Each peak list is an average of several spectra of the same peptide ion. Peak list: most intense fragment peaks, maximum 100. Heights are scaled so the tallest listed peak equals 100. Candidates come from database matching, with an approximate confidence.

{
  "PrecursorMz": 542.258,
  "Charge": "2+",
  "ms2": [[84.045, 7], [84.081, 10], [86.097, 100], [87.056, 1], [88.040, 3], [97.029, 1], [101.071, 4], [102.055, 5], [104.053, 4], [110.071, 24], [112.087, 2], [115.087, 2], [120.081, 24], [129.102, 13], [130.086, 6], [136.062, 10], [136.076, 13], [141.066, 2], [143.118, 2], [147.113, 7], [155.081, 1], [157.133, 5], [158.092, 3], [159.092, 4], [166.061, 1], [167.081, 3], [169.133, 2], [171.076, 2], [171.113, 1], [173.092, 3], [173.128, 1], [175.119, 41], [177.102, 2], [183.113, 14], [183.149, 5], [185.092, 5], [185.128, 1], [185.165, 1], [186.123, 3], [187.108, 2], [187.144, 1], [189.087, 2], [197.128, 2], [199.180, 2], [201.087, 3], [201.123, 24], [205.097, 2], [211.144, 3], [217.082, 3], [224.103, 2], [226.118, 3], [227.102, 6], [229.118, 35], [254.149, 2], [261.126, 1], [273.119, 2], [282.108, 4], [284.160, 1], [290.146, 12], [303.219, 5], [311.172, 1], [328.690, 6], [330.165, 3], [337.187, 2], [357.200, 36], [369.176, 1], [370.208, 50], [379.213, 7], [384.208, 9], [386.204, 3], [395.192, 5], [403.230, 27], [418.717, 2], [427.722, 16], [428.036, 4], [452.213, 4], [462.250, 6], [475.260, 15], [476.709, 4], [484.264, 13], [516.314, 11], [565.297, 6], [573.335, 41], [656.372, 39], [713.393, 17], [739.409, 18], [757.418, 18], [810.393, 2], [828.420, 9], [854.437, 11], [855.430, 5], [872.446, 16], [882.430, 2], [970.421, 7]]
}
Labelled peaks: 86.097 L/I immonium | 573.335 y5 | 175.119 y1 | 656.372 y6-H3PO4 | 229.118 b2 | 403.230 y3 | 201.123 a2 | 757.418 y7-H3PO4 | 872.446 y8-H3PO4 | 290.146 y2 | 516.314 y4 | 970.421 y8 | 379.213 y7-H3PO4^2 | 328.690 y6-H3PO4^2 | 476.709 y8-H2O^2 | 386.204 y3-NH3 | 330.165 b3 | 217.082 internal DT | 88.040 D immonium | 158.092 y1-NH3 | 189.087 internal DT-CO | 273.119 y2-NH3 | 143.118 internal GL-CO | 112.087 R-NH3 immonium | 171.113 internal GL
Rank 1: LDTT[Phospho]GLIDR - confident
PTMs: phosphorylation on T4
Molecular formula: C42H75N12O19P
Calculated monoisotopic mass: 1082.5009 Da
Protein match: 3-oxoacyl-[acyl-carrier-protein] synthase 1 (fabB, P0A953)
Location: 54-62
Organism: Escherichia coli
Residues the ladder does not order: none

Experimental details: organism=Escherichia coli. Fragmented using HCD.